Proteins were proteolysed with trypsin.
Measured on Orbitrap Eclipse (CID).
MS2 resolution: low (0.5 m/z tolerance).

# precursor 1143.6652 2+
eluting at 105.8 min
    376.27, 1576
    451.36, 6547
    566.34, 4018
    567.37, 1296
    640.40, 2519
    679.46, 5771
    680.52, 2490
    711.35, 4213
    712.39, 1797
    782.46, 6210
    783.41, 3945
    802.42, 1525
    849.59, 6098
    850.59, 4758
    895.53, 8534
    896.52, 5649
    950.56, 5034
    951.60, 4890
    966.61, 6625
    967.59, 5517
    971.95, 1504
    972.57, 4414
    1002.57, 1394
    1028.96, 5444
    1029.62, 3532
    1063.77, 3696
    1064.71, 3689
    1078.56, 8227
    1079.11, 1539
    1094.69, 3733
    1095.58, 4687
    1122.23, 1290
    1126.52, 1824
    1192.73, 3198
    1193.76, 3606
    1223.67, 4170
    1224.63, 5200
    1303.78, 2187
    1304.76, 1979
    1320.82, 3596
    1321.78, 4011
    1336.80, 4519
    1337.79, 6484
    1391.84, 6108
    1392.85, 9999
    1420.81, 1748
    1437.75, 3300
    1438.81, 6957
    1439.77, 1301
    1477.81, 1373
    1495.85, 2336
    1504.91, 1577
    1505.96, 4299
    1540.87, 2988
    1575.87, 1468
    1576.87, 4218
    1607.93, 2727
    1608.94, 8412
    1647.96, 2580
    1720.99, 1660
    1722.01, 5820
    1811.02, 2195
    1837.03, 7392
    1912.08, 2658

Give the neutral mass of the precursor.
It comes to 2285.316 Da, via (m/z − 1.00728) × 2.

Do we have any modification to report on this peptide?
Yes, the following: a TMTpro tag on the N-terminus and a TMTpro tag on K16.

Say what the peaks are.
376.27 is b1+ | 451.36 is y1+ | 566.34 is y2+ | 567.37 is y2+ isotope | 640.40 is b3+ | 679.46 is y3+ | 680.52 is y3+ isotope | 711.35 is b4+ | 712.39 is b4+ isotope | 782.46 is b5+ | 783.41 is b5+ isotope | 849.59 is y5+ | 895.53 is b6+ | 896.52 is b6+ isotope | 950.56 is y6+ | 966.61 is b7+ | 1063.77 is y7+ | 1094.69 is b8+ | 1192.73 is y8+ | 1223.67 is b9+ | 1303.78 is y9-NH3+ | 1304.76 is y9-NH3+ isotope | 1320.82 is y9+ | 1336.80 is b10+ | 1391.84 is y10+ | 1420.81 is b11-NH3+ | 1437.75 is b11+ | 1477.81 is b12-NH3+ | 1504.91 is y11+ | 1575.87 is y12+ | 1607.93 is b13+ | 1720.99 is b14+

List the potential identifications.
(+304.21)-ATYAALAQELTGIIDK(+304.21) 0.99

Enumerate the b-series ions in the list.
b1, b3, b4, b5, b6, b7, b8, b9, b10, b11, b13 and b14.

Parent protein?
Alpha-mannosidase (KY5_7387, A0A291QLT5), residues 596 to 611.